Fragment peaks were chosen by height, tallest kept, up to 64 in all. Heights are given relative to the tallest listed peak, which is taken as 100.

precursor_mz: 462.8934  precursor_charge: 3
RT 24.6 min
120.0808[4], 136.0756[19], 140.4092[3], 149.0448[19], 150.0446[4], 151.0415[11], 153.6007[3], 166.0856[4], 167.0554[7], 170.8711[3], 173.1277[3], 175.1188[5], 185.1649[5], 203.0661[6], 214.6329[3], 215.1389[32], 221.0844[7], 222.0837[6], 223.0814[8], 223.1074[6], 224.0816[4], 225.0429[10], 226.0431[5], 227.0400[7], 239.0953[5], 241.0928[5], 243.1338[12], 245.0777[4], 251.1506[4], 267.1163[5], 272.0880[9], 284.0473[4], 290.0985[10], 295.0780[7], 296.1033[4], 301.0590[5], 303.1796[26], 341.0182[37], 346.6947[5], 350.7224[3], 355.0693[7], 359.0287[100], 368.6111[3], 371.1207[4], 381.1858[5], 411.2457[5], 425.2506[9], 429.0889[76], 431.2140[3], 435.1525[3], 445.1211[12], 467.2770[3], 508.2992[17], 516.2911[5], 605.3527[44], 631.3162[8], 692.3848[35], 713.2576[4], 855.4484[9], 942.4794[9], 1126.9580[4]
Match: LESDSYSPPHVR
Est. probability: 99%
Next best: none
Mass error: +0.6 ppm
Intensity explained: 34%
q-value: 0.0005
Ions assigned: {"175.1188": "y1", "411.2457": "y3", "508.2992": "y4", "605.3527": "y5", "303.1796": "y5++", "692.3848": "y6", "346.6947": "y6++", "855.4484": "y7", "942.4794": "y8", "243.1338": "b2", "215.1389": "a2", "272.0880": "int(SDS-H2O)", "290.0985": "int(SDS)", "136.0756": "imm. Y"}

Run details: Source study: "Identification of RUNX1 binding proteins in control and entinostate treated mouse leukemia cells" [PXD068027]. Sample species: Mus musculus. Conditions of this sample: strain: CM+ leukemia cells (Cbfb+/56M, Mx1-Cre+), mixed C57BL/6;129S background; material: leukemia cells, nuclear lysate; health: acute myeloid leukemia; treatment: vehicle (DMSO); time: 24 h; extract: anti-RUNX1 immunoprecipitation. Proteins were subjected to digestion with trypsin. Instrument: Orbitrap Fusion Lumos, HCD.